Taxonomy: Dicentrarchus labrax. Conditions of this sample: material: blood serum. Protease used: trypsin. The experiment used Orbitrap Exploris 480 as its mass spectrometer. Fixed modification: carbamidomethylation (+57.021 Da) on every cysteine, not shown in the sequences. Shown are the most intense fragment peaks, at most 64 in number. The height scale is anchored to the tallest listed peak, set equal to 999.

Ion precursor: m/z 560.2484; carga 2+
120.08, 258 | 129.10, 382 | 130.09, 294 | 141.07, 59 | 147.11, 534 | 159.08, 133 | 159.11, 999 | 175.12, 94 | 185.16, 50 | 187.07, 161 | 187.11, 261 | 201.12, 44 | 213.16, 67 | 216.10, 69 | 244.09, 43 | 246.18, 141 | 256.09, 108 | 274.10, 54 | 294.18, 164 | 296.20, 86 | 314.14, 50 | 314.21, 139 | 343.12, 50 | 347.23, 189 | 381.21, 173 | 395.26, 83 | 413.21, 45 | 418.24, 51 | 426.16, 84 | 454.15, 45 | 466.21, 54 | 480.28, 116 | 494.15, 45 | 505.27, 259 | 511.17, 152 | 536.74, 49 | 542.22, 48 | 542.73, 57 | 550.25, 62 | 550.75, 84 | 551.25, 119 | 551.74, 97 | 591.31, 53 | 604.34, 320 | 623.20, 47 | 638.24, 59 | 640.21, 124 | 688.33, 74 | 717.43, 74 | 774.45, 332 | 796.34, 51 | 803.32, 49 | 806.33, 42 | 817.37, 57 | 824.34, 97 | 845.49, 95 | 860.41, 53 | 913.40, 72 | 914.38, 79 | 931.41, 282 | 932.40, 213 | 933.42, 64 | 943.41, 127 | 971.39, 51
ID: SVNEGEVSFK and an aluminium ion in place of three protons (+23.958 Da), position not fixed by the fragments, 0.90
Observed mass: 1118.482 Da
Interpreted peaks: 120.08 is F immonium | 129.10 is y1-H2O | 130.09 is y1-NH3 | 147.11 is y1 | 159.08 is int GE-CO | 159.11 is a2 | 187.07 is int GE | 187.11 is b2 | 294.18 is y2 | 381.21 is y3 | 426.16 is a4 | 454.15 is b4 | 480.28 is y4 | 494.15 is b5-NH3 | 511.17 is b5 | 551.25 is p-H2O++ | 551.74 is p-NH3++ | 591.31 is y5-H2O | 640.21 is b6